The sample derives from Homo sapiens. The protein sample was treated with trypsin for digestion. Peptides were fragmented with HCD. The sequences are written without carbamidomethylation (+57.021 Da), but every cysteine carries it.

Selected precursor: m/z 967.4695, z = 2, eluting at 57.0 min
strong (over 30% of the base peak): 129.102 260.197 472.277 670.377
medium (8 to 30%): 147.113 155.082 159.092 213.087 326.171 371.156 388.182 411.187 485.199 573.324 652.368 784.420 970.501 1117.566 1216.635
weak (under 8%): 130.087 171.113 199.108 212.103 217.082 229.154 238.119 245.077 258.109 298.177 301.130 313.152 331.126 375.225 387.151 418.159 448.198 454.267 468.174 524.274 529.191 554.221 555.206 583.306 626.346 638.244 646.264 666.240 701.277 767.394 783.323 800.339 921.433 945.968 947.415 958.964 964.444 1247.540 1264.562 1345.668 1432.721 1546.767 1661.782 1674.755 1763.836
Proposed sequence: [Carbamyl]-KTDNSEVFWNPTPDIK
ID confidence: confident
Chemical formula: C86H128N22O29
Error: +1.4 ppm
Cleavages seen: 14 of 15
Source protein: Oxysterol-binding protein-related protein 8 (OSBPL8, Q9BZF1)
Protein positions: 649-664
Measured neutral mass: 1932.924 Da
Ion assignments: 129.102 y1-H2O, 130.087 y1-NH3, 147.113 y1, 159.092 W immonium, 171.113 internal PT-CO, 199.108 internal PT, 212.103 internal NP, 213.087 internal PD, 217.082 internal TD, 260.197 y2, 301.130 internal WN, 313.152 internal NPT, 326.171 internal PDI, 331.126 internal TDN, 371.156 b3-NH3, 375.225 y3, 388.182 b3, 411.187 internal PTPD, 418.159 internal TDNS, 448.198 internal FWN, 454.267 y4-H2O, 472.277 y4, 485.199 b4-NH3, 524.274 internal PTPDI, 573.324 y5, 652.368 y6-H2O, 670.377 y6, 701.277 b6-NH3, 767.394 y7-NH3, 784.420 y7, 800.339 b7-NH3, 947.415 b8-NH3, 958.964 parent-NH3(2+), 964.444 b8, 970.501 y8, 1117.566 y9, 1216.635 y10, 1247.540 b10-NH3, 1264.562 b10, 1345.668 y11, 1432.721 y12, 1546.767 y13, 1661.782 y14, 1674.755 b14